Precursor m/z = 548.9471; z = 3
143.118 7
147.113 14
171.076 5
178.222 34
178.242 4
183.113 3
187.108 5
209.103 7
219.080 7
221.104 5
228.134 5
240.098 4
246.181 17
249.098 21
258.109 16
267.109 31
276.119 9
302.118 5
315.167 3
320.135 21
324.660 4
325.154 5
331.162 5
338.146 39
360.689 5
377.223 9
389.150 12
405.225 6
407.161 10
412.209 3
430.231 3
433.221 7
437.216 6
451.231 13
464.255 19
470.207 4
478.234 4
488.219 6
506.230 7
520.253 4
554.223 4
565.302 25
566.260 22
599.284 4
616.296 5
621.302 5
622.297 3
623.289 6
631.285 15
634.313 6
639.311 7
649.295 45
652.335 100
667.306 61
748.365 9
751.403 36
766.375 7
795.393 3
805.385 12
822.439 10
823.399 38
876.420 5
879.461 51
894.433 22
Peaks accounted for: 147.113 (y1 +K); 246.181 (y2 +V); 377.223 (y3 +M); 464.255 (y4 +S); 565.302 (y5 +T); 652.335 (y6 +S); 751.403 (y7 +V); 822.439 (y8 +A); 879.461 (y9 +G); 267.109 (b2 +EH); 338.146 (b3 +A); 451.231 (b4 +L); 566.260 (b5 +D); 667.306 (b6 +T); 766.375 (b7 +V); 823.399 (b8 +G); 894.433 (b9 +A); 249.098 (b2-H2O); 320.135 (b3-H2O); 433.221 (b4-H2O); 649.295 (b6-H2O); 325.154 (b6-H2O²⁺); 748.365 (b7-H2O); 805.385 (b8-H2O); 876.420 (b9-H2O); 639.311 (a6); 187.108 (VS internal); 209.103 (HA internal); 219.080 (SM internal); 228.134 (VGA internal); 258.109 (STS-H2O internal); 276.119 (STS internal); 315.167 (GAVS internal); 407.161 (STSM internal); 437.216 (HALD internal)
Suggested sequence: EHALDTVGAVSTSMVK - 0.99
Mods: none; Precursor error: +0.4 ppm; Bond coverage: 14 of 15; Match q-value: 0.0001; Measured neutral mass: 1643.819 Da

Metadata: Sample: Arabidopsis thaliana. Sample details: strain: Col-0; method: IP-MS, 140 min gradient, Orbitrap. Enzyme used for proteolysis: trypsin. Fragmentation technique: HCD.